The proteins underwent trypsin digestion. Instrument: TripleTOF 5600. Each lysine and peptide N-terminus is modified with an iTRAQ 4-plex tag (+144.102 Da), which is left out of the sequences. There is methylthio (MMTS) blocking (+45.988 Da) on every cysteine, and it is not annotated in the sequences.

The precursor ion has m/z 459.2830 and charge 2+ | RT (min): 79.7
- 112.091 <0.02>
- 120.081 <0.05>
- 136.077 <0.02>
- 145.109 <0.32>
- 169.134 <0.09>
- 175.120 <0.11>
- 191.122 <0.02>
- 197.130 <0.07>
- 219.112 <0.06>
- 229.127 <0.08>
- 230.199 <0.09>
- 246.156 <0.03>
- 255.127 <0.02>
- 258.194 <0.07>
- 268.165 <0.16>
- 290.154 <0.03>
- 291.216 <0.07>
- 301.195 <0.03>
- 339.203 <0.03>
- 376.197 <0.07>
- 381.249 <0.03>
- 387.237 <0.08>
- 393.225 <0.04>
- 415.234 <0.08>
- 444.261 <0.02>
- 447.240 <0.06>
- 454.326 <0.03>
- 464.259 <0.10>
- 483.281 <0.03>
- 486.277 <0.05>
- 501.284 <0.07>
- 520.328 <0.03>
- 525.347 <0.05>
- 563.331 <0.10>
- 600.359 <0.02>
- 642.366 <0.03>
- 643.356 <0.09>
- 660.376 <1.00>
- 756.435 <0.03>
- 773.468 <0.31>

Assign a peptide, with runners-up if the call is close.
LPVAFAR (confidence 0.99)

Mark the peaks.
- 120.081: imm. F
- 145.109: intact tag
- 169.134: internal PV-CO
- 175.120: y1
- 197.130: internal PV
- 219.112: internal AF
- 229.127: y2-NH3
- 230.199: a1
- 246.156: y2
- 258.194: b1
- 268.165: internal PVA
- 376.197: y3-NH3
- 393.225: y3
- 415.234: internal PVAF
- 447.240: y4-NH3
- 464.259: y4
- 525.347: b4
- 563.331: y5
- 643.356: y6-NH3
- 660.376: y6